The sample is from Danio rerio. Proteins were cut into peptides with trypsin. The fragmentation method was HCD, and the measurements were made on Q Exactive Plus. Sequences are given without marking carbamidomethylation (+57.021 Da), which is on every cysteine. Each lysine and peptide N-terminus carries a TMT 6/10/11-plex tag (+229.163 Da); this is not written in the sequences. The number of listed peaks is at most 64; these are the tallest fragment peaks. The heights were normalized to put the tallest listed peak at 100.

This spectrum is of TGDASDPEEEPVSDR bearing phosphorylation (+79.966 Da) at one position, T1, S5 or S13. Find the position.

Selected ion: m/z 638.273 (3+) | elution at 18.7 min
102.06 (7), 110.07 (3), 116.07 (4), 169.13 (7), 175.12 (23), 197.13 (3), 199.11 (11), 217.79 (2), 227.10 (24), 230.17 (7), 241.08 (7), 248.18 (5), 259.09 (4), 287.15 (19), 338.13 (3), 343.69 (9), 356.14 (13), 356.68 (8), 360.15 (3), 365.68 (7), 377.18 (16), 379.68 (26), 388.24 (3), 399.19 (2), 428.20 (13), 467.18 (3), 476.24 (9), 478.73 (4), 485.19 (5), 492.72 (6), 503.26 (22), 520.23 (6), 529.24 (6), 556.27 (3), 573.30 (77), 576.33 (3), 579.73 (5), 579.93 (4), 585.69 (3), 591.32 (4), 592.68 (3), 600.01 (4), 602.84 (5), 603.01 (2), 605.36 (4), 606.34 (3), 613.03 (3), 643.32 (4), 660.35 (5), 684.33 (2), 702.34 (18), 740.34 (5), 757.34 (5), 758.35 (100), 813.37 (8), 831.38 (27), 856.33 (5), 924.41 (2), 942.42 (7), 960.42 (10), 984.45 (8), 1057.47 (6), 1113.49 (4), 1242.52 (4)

ion(s): b2 at 388.24 and b3 at 503.26 | fits: S5 | does not fit: T1. On the basis of y5 2+ at 287.15, y5 at 573.30 and y7 at 831.38, the site that fits is S5, not S13. The peptide is TGDAS[Phospho]DPEEEPVSDR, with the modification on S5.

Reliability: near certain
Peak assignments: 102.06 is immonium E, 169.13 is PV-CO internal, 175.12 is y1, 197.13 is PV internal, 199.11 is PE-CO internal, 227.10 is PE internal, 230.17 is cleaved tag, 241.08 is EE-H2O internal, 259.09 is EE internal, 287.15 is y5 2+, 338.13 is PEE-H2O internal, 356.14 is PEE internal, 360.15 is y3-NH3, 377.18 is y3, 388.24 is b2, 399.19 is PVSD internal, 476.24 is y4, 485.19 is PEEE internal, 503.26 is b3, 520.23 is y9-H2O 2+, 529.24 is y9 2+, 556.27 is y5-NH3, 573.30 is y5, 643.32 is b5-H3PO4, 684.33 is y6-H2O, 702.34 is y6, 758.35 is b6-H3PO4, 813.37 is y7-H2O, 831.38 is y7, 856.33 is b6, 942.42 is y8-H2O, 960.42 is y8, 984.45 is b8-H3PO4, 1057.47 is y9, 1113.49 is b9-H3PO4, 1242.52 is b10-H3PO4